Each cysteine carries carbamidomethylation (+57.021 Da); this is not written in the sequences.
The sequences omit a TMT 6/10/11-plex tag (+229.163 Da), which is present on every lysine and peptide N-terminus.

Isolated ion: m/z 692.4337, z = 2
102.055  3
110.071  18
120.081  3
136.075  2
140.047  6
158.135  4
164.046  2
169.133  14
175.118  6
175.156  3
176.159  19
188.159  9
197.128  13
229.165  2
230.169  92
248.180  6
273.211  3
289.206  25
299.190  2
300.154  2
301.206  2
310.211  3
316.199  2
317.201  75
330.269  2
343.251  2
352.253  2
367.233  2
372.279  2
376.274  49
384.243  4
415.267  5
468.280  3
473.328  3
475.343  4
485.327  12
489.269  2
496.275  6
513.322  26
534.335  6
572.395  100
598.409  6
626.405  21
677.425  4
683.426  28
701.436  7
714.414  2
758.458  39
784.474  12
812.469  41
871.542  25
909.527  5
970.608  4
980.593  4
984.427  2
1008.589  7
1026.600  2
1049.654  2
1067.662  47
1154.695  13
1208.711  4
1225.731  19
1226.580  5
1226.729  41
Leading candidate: SPVLGEPVK [99%]
PTMs: only the fixed ones
Molecular formula: C58[13C]8H112N12[15N]2O17
Monoisotopic mass: 1382.8539 Da
Intensity explained: 77%
Bond coverage: 8 of 8
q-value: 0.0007
Protein: Calponin-homology (CH) domain-containing protein (NEMVEDRAFT_v1g240553, A7RTE6)
Residues: 559-567
Taxon: Nematostella vectensis
Residues whose order the peaks leave open: none
Peak assignments: 102.06 immonium E, 169.13 int PV-CO, 197.13 int PV, 230.17 whole tag, 289.21 a1, 300.15 int LGE, 310.21 int PVL, 317.20 b1, 367.23 int PVLG, 376.27 y1, 475.34 y2, 485.33 a3, 496.28 int PVLGE, 513.32 b3, 534.34 y8(2+), 572.40 y3, 598.41 a4, 626.41 b4, 683.43 b5, 701.44 y4, 758.46 y5, 784.47 a6, 812.47 b6, 871.54 y6, 909.53 b7, 970.61 y7, 980.59 a8, 1008.59 b8, 1049.65 y8-H2O, 1067.66 y8

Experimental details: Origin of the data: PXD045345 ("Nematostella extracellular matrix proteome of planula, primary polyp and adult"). Biological source: Nematostella vectensis. Recorded for this sample: material: decellularized mesoglea (extracellular matrix). Enzyme used for proteolysis: trypsin. These spectra were measured on Q Exactive.